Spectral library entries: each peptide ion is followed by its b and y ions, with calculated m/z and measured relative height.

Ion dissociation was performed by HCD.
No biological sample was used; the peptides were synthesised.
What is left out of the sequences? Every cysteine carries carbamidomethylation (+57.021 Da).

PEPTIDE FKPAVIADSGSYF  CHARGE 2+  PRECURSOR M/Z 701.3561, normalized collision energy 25
• 166.086 = 65 (y1)
• 276.171 = 55 (b2)
• 329.150 = 100 (y2)
• 416.182 = 5 (y3)
• 444.261 = 4 (b4)
• 465.258 = 3 (b9^2)
• 473.203 = 3 (y4)
• 493.769 = 2 (b10^2)
• 537.285 = 6 (b11^2)
• 543.329 = 22 (b5)
• 560.235 = 10 (y5)
• 618.817 = 12 (b12^2)
• 627.822 = 3 (y12^2)
• 656.413 = 29 (b6)
• 675.262 = 6 (y6)
• 727.450 = 12 (b7)
• 746.299 = 20 (y7)
• 842.477 = 13 (b8)
• 859.383 = 21 (y8)
• 929.509 = 7 (b9)
• 958.452 = 4 (y9)
• 986.531 = 14 (b10)
• 1073.563 = 81 (b11)
• 1126.542 = 37 (y11)
• 1236.626 = 23 (b12)

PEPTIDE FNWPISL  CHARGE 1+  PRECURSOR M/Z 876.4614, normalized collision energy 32
• 219.134 = 23 (y2)
• 262.119 = 73 (b2)
• 332.218 = 5 (y3)
• 429.271 = 100 (y4)
• 448.198 = 21 (b3)
• 545.251 = 10 (b4)
• 615.350 = 34 (y5)
• 745.367 = 2 (b6)

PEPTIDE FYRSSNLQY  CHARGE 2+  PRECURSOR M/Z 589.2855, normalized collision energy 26
• 182.081 = 51 (y1)
• 310.140 = 27 (y2)
• 311.139 = 6 (b2)
• 378.177 = 16 (b6^2)
• 423.224 = 3 (y3)
• 434.719 = 56 (b7^2)
• 467.240 = 14 (b3)
• 498.749 = 42 (b8^2)
• 554.272 = 3 (b4)
• 641.304 = 7 (b5)
• 755.347 = 79 (b6)
• 867.432 = 7 (y7)
• 868.431 = 100 (b7)
• 996.490 = 50 (b8)
• 1030.495 = 1 (y8)

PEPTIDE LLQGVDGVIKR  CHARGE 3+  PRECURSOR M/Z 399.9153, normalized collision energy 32
• 175.119 = 100 (y1)
• 227.175 = 16 (b2)
• 286.698 = 34 (y5^2)
• 303.214 = 31 (y2)
• 344.211 = 20 (y6^2)
• 393.745 = 8 (y7^2)
• 416.298 = 56 (y3)
• 422.256 = 12 (y8^2)
• 515.366 = 11 (y4)
• 572.388 = 74 (y5)
• 687.415 = 94 (y6)
• 786.483 = 20 (y7)
• 843.505 = 44 (y8)

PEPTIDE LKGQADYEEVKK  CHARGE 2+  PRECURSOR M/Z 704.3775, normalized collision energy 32
• 147.113 = 12 (y1)
• 242.186 = 28 (b2)
• 275.208 = 23 (y2)
• 299.208 = 2 (b3)
• 374.276 = 12 (y3)
• 427.266 = 4 (b4)
• 491.248 = 2 (y8^2)
• 503.319 = 8 (y4)
• 583.788 = 9 (y10^2)
• 613.330 = 5 (b6)
• 631.325 = 2 (b11^2)
• 632.361 = 4 (y5)
• 647.836 = 45 (y11^2)
• 776.394 = 3 (b7)
• 795.425 = 16 (y6)
• 905.436 = 4 (b8)
• 910.452 = 13 (y7)
• 981.489 = 26 (y8)
• 1034.479 = 12 (b9)
• 1109.547 = 9 (y9)
• 1133.547 = 15 (b10)
• 1166.569 = 100 (y10)
• 1261.642 = 3 (b11)
• 1294.664 = 3 (y11)